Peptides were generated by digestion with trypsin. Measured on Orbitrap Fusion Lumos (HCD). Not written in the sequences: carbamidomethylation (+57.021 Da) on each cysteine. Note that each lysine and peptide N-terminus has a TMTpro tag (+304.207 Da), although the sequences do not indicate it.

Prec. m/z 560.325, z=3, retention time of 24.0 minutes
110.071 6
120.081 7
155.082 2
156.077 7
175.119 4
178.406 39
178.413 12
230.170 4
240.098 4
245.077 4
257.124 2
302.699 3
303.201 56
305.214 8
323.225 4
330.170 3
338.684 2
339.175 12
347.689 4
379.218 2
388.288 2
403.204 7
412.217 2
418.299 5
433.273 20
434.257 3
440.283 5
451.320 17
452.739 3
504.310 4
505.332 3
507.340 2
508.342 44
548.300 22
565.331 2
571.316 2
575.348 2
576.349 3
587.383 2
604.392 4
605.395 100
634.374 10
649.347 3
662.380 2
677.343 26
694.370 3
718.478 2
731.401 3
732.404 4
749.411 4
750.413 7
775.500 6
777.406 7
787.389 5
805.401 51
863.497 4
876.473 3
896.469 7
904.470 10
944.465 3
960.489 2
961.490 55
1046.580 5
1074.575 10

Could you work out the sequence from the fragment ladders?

Precursor at m/z 560.325 and 3+, hence neutral mass 1677.953 Da.

Here is the y series, read from the C-terminus and starting from water plus a proton (19.018):
y1 451.320: +432.302 = K(+304.21)
y2 508.342: +57.022 = G
y3 605.395: +97.053 = P
y4 718.478: +113.083 = L/I
y5 775.500: +57.022 = G
MH+ - last y ion: 903.46 = an open gap

With a proton (1.007) as the starting point, the b ladder from the N-terminus reads:
b1 433.273: +432.266 = Q with the terminal +304.21
b2 548.300: +115.027 = D
b3 677.343: +129.043 = E
b4 805.401: +128.058 = Q
b5 904.470: +99.069 = V
b6 961.490: +57.020 = G
b7 1074.575: +113.085 = L/I
End of the b ladder to MH+ - H2O: 586.37 = an open gap

The spectrum matches QDEQVGLPGK, whose calculated mass is 1677.955 Da. Caveat: nothing in these steps tells L from I.

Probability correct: 0.99
Explained peaks:
internal PG: 155.082
internal DE: 245.077
y3²⁺: 303.201
intact tag: 305.214
b1: 433.273
y1: 451.320
y2: 508.342
b2: 548.300
y3-H2O: 587.383
y3: 605.395
a3: 649.347
b3: 677.343
y4: 718.478
y5: 775.500
a4: 777.406
b4-H2O: 787.389
b4: 805.401
a5: 876.473
b5: 904.470
b6-NH3: 944.465
b6: 961.490
a7: 1046.580
b7: 1074.575